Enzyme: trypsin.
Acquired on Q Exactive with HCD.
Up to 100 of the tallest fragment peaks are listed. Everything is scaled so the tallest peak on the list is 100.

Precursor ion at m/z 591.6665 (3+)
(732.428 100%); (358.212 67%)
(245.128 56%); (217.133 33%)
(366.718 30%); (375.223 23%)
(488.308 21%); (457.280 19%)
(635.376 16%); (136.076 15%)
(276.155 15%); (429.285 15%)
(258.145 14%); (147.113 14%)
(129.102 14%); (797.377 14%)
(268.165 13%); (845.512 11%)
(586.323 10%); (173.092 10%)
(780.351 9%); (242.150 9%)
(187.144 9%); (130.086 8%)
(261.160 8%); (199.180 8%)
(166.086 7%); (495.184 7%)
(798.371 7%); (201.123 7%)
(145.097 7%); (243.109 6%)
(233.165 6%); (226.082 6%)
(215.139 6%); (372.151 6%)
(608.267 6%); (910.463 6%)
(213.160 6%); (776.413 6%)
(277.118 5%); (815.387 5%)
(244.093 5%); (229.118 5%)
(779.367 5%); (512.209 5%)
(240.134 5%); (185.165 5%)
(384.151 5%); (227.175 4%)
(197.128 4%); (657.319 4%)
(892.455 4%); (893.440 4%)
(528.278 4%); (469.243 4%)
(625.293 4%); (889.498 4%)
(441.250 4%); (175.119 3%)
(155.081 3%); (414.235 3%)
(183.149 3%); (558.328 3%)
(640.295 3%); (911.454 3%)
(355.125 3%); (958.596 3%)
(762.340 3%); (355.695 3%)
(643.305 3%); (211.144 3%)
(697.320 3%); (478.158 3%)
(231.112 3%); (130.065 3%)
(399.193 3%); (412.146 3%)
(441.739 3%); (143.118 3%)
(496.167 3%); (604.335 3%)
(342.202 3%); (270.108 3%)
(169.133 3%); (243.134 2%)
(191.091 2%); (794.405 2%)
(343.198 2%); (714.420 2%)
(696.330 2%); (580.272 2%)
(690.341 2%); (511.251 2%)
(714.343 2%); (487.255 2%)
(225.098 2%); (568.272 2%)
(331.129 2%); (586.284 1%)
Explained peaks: 147.113: y1 | 276.155: y2 | 375.223: y3 | 488.308: y4 | 635.376: y5 | 732.428: y6 | 366.718: y6^2+ | 845.512: y7 | 958.596: y8 | 173.092: b2 | 414.235: b4 | 528.278: b5 | 657.319: b6 | 714.343: b7 | 815.387: b8 | 129.102: y1-H2O | 130.086: y1-NH3 | 258.145: y2-H2O | 714.420: y6-H2O | 155.081: b2-H2O | 268.165: b3-H2O | 511.251: b5-NH3 | 640.295: b6-NH3 | 696.330: b7-H2O | 697.320: b7-NH3 | 797.377: b8-H2O | 910.463: b9-H2O | 911.454: b9-NH3 | 145.097: a2 | 183.149: int. LP-CO | 185.165: int. LV-CO | 187.144: int. TI-CO | 197.128: int. TI-H2O | 199.180: int. LL-CO | 201.123: int. VE-CO | 211.144: int. LP | 213.160: int. LV | 215.139: int. TI | 217.133: int. PF-CO | 226.082: int. NE-H2O | 227.175: int. LL | 229.118: int. VE | 233.165: int. FL-CO | 242.150: int. IQ | 243.109: int. QN | 244.093: int. NE | 245.128: int. PF | 261.160: int. FL | 342.202: int. LVE | 343.198: int. TIQ | 358.212: int. LPF | 372.151: int. QNE | 457.280: int. PFLV | 586.323: int. PFLVE
First choice: ATIQNEGTLLPFLVEK (99%)
Mods: none | Molecular formula: C81H133N19O25 | Calculated monoisotopic mass: 1771.9720 Da | Error: +3.2 ppm | Bond coverage: 13 of 15 | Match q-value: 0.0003